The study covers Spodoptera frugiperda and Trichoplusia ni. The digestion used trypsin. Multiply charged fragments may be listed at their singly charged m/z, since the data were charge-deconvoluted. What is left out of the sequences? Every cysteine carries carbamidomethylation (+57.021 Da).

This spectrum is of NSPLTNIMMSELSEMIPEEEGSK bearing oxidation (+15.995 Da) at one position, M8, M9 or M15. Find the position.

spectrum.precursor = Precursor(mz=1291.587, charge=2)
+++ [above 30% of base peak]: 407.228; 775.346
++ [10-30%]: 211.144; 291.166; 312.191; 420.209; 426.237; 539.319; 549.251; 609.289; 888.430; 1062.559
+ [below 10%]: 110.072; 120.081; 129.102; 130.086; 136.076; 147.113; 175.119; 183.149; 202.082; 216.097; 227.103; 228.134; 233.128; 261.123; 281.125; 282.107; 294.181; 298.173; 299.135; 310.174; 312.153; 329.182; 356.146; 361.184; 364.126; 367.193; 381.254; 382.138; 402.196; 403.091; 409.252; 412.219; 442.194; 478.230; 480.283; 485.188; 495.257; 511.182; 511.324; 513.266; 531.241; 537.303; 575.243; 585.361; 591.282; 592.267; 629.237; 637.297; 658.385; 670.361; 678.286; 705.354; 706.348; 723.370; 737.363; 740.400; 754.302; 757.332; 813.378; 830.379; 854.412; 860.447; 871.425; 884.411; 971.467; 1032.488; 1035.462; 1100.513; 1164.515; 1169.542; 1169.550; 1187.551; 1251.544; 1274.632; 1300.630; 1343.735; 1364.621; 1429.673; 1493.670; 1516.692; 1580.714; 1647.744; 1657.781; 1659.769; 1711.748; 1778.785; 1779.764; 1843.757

M15 bears the modification, and the peptide is NSPLTNIMMSELSEM(+15.99)IPEEEGSK. Take y10 at 1164.515, y11 at 1251.544 and y12 at 1364.621: this evidence fits M15 and not M9. Evidence: y11 at 1251.544, y12 at 1364.621 and y15 at 1711.748. Fits M15. Does not fit M8.

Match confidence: 99%
Fragment annotation: y1-H2O = 129.102, y1-NH3 = 130.086, y1 = 147.113, internal-PL-CO = 183.149, b2 = 202.082, internal-PL = 211.144, internal-TN = 216.097, internal-PE = 227.103, internal-NI = 228.134, b3-H2O = 281.125, b3-NH3 = 282.107, y3 = 291.166, internal-PLT-H2O = 294.181, b3 = 299.135, internal-PLT = 312.191, internal-LTN = 329.182, internal-PEE = 356.146, y4-H2O = 402.196, b4 = 412.219, y4 = 420.209, internal-PLTN = 426.237, internal-PEEE = 485.188, b5-H2O = 495.257, b5 = 513.266, y5-H2O = 531.241, internal-PLTNI = 539.319, y5 = 549.251, internal-PEEEGS = 629.237, internal-PLTNIM = 670.361, y6 = 678.286, b7-NH3 = 723.370, b7 = 740.400, y7-H2O = 757.332, y7 = 775.346, b8-NH3 = 854.412, b8 = 871.425, y8 = 888.430, y9-CH4SO = 971.467, y9 = 1035.462, y10-CH4SO = 1100.513, y10 = 1164.515, y11 = 1251.544, y12-CH4SO = 1300.630, y12 = 1364.621, y13-CH4SO = 1429.673, y13 = 1493.670, y14-CH4SO = 1516.692, y14 = 1580.714, y15-CH4SO = 1647.744, y15 = 1711.748, y16-CH4SO = 1778.785